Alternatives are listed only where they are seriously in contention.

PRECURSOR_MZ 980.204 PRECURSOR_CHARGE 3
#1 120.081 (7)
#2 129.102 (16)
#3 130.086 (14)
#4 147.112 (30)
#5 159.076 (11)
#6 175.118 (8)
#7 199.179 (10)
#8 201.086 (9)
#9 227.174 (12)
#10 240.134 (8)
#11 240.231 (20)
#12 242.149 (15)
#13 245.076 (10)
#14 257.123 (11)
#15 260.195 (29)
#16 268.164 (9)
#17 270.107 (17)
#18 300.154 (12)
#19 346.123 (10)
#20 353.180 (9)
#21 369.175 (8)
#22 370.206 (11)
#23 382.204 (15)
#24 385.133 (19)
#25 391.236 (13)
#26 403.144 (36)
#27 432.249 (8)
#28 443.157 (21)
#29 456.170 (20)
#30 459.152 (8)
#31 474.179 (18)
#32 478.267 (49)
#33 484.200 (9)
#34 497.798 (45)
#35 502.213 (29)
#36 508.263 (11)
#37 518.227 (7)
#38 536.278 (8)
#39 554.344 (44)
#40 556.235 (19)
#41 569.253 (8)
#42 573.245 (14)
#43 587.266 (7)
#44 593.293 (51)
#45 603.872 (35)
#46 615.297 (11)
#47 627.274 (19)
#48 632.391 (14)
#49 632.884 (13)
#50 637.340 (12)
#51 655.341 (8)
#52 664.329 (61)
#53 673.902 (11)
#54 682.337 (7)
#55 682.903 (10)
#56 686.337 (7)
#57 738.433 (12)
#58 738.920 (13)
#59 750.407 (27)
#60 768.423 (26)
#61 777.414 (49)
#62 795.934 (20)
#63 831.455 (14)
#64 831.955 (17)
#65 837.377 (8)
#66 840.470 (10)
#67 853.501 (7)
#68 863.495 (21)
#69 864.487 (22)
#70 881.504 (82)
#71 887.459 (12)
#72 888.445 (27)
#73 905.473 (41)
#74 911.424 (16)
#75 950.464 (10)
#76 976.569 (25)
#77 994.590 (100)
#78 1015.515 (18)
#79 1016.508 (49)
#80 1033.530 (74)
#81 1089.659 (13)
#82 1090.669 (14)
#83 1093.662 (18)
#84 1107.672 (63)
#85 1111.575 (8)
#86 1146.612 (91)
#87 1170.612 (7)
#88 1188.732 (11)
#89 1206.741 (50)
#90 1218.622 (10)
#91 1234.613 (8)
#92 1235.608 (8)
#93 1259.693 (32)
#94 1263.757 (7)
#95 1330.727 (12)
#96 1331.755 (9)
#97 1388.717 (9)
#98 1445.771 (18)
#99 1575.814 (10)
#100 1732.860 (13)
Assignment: LPGLNTATILLVGTEDALLQQLADSMLK - 98%
Monoisotopic mass: 2937.6097 Da
Explained intensity: 63%
Bond coverage: 20 of 27
Protein match: Centromere protein M (CENPM, Q9NSP4)
Protein positions: 10-37
Protein's organism: Homo sapiens
Fragment matches: 147.11 = y1 +K | 260.20 = y2 +L | 391.24 = y3 +M | 478.27 = y4 +S | 593.29 = y5 +D | 664.33 = y6 +A | 777.41 = y7 +L | 905.47 = y8 +Q | 1033.53 = y9 +Q | 1146.61 = y10 +L | 1259.69 = y11 +L | 1330.73 = y12 +A | 1445.77 = y13 +D | 1732.86 = y16 +GTE | 268.16 = b3 +LPG | 768.42 = b8 | 881.50 = b9 +I | 994.59 = b10 +L | 1107.67 = b11 +L | 1206.74 = b12 +V | 1263.76 = b13 +G | 129.10 = y1-H2O | 130.09 = y1-NH3 | 887.46 = y8-H2O | 888.45 = y8-NH3 | 1015.52 = y9-H2O | 1016.51 = y9-NH3 | 508.26 = y9-H2O^2 | 750.41 = b8-H2O | 863.50 = b9-H2O | 976.57 = b10-H2O | 1089.66 = b11-H2O | 1188.73 = b12-H2O | 159.08 = int. GT | 199.18 = int. IL-CO | 227.17 = int. IL | 242.15 = int. LQ | 245.08 = int. ED | 257.12 = int. QQ | 300.15 = int. DAL | 346.12 = int. TED | 370.21 = int. LQQ | 382.20 = int. PGLN | 403.14 = int. GTED | 1090.67 = b11-H2O+i

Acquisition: The sample material stems from Homo sapiens. Experimental condition: run type: fraction series; strain: HEK293; material: cells; dose: 1 mg peptide; fraction: 01. The digestion used trypsin. Fragmentation was carried out by HCD.